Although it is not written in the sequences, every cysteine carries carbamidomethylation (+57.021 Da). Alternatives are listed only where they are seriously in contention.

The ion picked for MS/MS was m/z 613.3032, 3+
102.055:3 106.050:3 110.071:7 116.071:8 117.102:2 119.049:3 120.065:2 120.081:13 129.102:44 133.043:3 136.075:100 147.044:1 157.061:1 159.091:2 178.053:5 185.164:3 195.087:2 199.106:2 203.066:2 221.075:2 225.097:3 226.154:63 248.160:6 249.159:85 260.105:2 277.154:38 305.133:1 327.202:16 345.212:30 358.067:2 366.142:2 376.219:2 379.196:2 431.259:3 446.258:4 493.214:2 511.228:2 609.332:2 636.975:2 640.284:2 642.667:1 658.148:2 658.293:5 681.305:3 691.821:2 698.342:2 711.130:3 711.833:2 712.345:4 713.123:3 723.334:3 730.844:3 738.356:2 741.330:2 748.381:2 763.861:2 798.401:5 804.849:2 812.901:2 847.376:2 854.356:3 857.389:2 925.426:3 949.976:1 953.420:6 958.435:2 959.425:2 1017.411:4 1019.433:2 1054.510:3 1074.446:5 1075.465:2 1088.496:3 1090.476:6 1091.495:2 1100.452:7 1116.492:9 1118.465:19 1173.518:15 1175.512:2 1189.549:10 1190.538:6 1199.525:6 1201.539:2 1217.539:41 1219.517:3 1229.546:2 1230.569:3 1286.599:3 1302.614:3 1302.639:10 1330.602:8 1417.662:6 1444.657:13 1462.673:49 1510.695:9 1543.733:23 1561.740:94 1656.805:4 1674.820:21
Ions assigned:
120.065	y1 +T
248.160	y2 +K
345.212	y3 +P
446.258	y4 +T
1302.639	y11
1462.673	y12 +C
1561.740	y13 +V
1674.820	y14 +L
277.154	b2 +YL
376.219	b3 +V
102.055	y1-H2O
116.071	y2-NH3²⁺
327.202	y3-H2O
1444.657	y12-H2O
723.334	y12-NH3²⁺
1543.733	y13-H2O
1656.805	y14-H2O
249.159	a2
199.106	TP internal
226.154	PK internal
260.105	VC internal
120.081	imm(F)
133.043	imm(C(cam))
136.075	imm(Y)
Leading candidate: YLVCGERGFFYTPKT 0.99
Chemical formula: C86H124N20O23S
Precursor mass error: +0.5 ppm
Backbone bonds with an ion: 8 of 14
Observed mass: 1836.888 Da
Residues whose order the peaks leave open: G5-Y11

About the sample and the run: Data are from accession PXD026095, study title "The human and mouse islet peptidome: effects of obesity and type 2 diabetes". The study's record names Homo sapiens and Mus musculus. Protease digestion: not performed. Run on Q Exactive.